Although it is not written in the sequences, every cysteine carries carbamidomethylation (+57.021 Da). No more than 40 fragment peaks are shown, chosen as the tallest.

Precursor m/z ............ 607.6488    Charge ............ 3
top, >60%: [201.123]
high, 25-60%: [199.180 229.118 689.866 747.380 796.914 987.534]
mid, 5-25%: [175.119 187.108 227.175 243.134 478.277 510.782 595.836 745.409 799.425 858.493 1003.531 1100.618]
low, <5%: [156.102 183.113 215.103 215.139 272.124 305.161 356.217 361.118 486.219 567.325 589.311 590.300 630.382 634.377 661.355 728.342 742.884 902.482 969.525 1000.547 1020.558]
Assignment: DIVDGMGITGVEGVFRR
Conf.: 0.99
PTMs: none
Formula: C78H129N23O25S
Explained intensity: 68%
Bond coverage: 9 of 16
Taxon: Homo sapiens
Stretches of unproven order: D1-I2, T9-E12, G13-R16
Fragment ions:
y1+	175.119
y5+	634.377
y9+	1020.558
y9++	510.782
y10++	567.325
y11++	595.836
y12++	661.355
y13++	689.866
y14++	747.380
y15++	796.914
b2+	229.118
y6-H2O+	745.409
y8-NH3+	902.482
y9-NH3+	1003.531
a2+	201.123
int. VD-CO	187.108
int. VD	215.103
int. IT	215.139
int. VDG	272.124
int. DGMG	361.118

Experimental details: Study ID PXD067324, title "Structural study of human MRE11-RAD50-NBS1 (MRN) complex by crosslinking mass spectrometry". Source organism: Homo sapiens. The sample: material: purified recombinant MRN complex with ATM and DNA; strain: Expi293F (expression host); treatment: BS3 crosslinking with 80 bp dsDNA, ATP and ATM; extract: in-gel trypsin digest. Cleavage enzyme: trypsin. Source instrument: Orbitrap Exploris 480. Fragment peaks have been charge-reduced to 1+ wherever their charge could be determined.